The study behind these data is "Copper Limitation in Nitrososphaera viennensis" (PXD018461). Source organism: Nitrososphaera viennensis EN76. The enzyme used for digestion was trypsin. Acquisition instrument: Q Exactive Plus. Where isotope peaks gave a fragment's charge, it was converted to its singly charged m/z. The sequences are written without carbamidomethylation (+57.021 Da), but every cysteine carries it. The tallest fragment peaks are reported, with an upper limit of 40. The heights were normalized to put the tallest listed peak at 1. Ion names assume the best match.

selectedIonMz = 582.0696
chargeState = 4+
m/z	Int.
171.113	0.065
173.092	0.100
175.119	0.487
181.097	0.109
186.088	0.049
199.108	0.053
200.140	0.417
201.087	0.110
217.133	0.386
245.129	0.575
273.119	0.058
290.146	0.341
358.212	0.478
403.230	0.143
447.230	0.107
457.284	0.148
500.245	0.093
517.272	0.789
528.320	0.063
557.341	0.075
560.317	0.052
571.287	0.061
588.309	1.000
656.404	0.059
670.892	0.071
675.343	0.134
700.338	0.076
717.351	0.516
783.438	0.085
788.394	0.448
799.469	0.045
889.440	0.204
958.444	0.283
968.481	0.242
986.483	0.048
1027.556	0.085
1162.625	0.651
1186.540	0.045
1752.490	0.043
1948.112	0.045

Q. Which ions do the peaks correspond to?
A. 175.12 y(1) +R | 290.15 y(2) +D | 403.23 y(3) +I | 517.27 y(4) +N | 588.31 y(5) +A | 717.35 y(6) +E | 788.39 y(7) +A | 889.44 y(8) +T | 986.48 y(9) +P | 200.14 b(2) +AK | 557.34 b(5) +PFL | 656.40 b(6) +V | 273.12 y(2)-NH3 | 500.25 y(4)-NH3 | 571.29 y(5)-NH3 | 968.48 y(9)-H2O | 171.11 int(VA) | 173.09 int(TA) | 181.10 int(PT-H2O) | 186.09 int(AN) | 199.11 int(PT) | 201.09 int(AE) | 217.13 int(PF-CO) | 245.13 int(PF) | 358.21 int(PFL) | 457.28 int(PFLV) | 528.32 int(PFLVA)

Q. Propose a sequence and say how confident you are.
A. AKPFLVAANKADLPTAEANIDR (0.99)

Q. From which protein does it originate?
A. GTP binding protein (NVIE_013600, A0A060HG46), residues 229 to 250.